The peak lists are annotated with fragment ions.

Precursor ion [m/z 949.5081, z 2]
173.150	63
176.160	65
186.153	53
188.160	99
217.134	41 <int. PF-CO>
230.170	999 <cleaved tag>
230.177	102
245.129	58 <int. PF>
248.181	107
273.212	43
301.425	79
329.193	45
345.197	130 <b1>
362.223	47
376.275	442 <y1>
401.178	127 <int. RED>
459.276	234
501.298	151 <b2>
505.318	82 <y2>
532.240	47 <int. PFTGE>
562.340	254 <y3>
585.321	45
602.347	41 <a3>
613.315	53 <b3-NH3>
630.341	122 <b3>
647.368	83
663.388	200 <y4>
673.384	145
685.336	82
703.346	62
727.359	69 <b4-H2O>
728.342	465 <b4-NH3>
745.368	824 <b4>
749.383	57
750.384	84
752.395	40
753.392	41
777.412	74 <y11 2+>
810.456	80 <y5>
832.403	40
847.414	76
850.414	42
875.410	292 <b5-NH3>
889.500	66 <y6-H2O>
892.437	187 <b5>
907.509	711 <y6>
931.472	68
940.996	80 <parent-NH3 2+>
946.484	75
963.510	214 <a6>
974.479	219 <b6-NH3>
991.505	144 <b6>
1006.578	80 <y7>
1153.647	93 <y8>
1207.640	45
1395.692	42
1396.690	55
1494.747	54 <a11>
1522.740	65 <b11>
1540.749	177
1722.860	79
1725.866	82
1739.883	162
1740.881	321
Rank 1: (+229.16)-DREDFVPFTGEK(+229.16) (confidence 0.99)
Chemical formula: C80[13C]8H134N18[15N]2O26
Precursor mass error: +1.5 ppm
Share of listed intensity explained: 69%
Source protein: Tropomodulin-2 (Tmod2, Q9JKK7)
Observed mass: 1897.002 Da
Residues the ladder does not order: none

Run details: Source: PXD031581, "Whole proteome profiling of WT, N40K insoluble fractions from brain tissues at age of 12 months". This sample is of Mus musculus origin. Sample details: run type: fraction series; material: hippocampus; time: 12 months of age; extract: RIPA-insoluble fraction (8 M urea, 2% SDS); tmt mix: wild type and N40K transgenic; fraction: 35. The digest was prepared with trypsin. Measured on Q Exactive HF (HCD).